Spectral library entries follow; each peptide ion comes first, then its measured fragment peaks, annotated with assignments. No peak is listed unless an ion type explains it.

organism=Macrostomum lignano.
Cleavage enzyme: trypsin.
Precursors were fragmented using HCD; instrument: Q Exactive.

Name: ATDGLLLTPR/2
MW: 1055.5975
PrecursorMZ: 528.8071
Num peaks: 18
145.097 423 a2
155.081 241 b2-H2O
173.092 268 b2
175.119 394 y1
255.145 220 y2-NH3
270.108 141 b3-H2O
272.172 248 y2
274.104 131 internal-TDG
284.197 109 internal-GLL
286.140 206 internal-DGL
345.141 151 b4
373.219 387 y3
468.294 137 y4-H2O
486.304 633 y4
599.388 999 y5
712.472 166 y6
769.494 399 y7
884.520 609 y8
Assignment confidence: secure

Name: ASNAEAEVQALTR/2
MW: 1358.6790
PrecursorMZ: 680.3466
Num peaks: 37
101.072 49 immonium Q
102.055 74 immonium E
131.082 67 a2
141.066 70 b2-H2O
158.092 166 y1-NH3
159.077 121 b2
173.092 42 internal-AE-CO
175.119 256 y1
184.073 157 internal-SN-H2O
186.087 202 internal-NA
201.087 137 internal-AE
202.082 125 internal-SN
215.139 58 internal-LT
255.109 141 b3-H2O
256.093 53 b3-NH3
272.124 60 internal-AEA
273.119 421 b3
276.167 160 y2
315.130 121 internal-NAE
316.161 126 a4
326.146 54 b4-H2O
344.156 239 b4
389.251 130 y3
402.162 41 internal-SNAE
455.188 69 b5-H2O
456.171 79 b5-NH3
460.288 230 y4
473.199 75 b5
571.320 39 y5-NH3
588.347 339 y5
687.415 459 y6
816.458 491 y7
887.495 999 y8
998.527 92 y9-H2O
1016.538 624 y9
1087.574 264 y10
1201.615 43 y11
Assignment confidence: secure

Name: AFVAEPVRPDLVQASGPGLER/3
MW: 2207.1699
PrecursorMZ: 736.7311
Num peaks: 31
101.072 141 immonium Q
102.055 88 immonium E
120.081 693 immonium F
143.118 132 internal-VA-CO
169.134 109 internal-PV-CO
171.113 183 internal-VA
175.119 326 y1
185.165 77 internal-LV-CO
191.118 777 a2
197.129 223 internal-PV
201.087 127 internal-AE
213.160 84 internal-LV
219.113 999 b2
286.164 78 y5^2
300.156 89 internal-VAE
318.181 370 b3
389.218 109 b4
448.733 118 y9-H2O^2
565.309 76 internal-PVRPD
571.320 121 y5
628.342 185 y6
715.374 254 y7
786.411 208 y8
837.456 77 y16-NH3^2
845.966 985 y16^2
901.476 81 y17-H2O^2
910.489 255 y17^2
914.470 158 y9
946.006 785 y18^2
995.540 310 y19^2
1126.625 108 y11
Assignment confidence: secure

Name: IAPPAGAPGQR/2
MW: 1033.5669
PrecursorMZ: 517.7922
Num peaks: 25
101.072 51 immonium Q
112.087 34 immonium R-NH3
129.066 37 internal-AG
141.102 107 internal-AP-CO
155.081 22 internal-PG
157.134 82 a2
158.093 46 y1-NH3
167.118 28 b2-H2O
169.097 112 internal-AP
175.119 232 y1
185.129 52 b2
195.113 48 internal-PP
226.119 54 internal-PAG
266.150 35 internal-APP
297.156 72 internal-PAGA
377.204 573 y8^2
394.209 40 internal-PPAGA
425.730 999 y9^2
440.226 38 y4-NH3
457.252 181 y4
528.289 19 y5
585.310 203 y6
656.348 250 y7
753.401 501 y8
850.454 75 y9
Assignment confidence: secure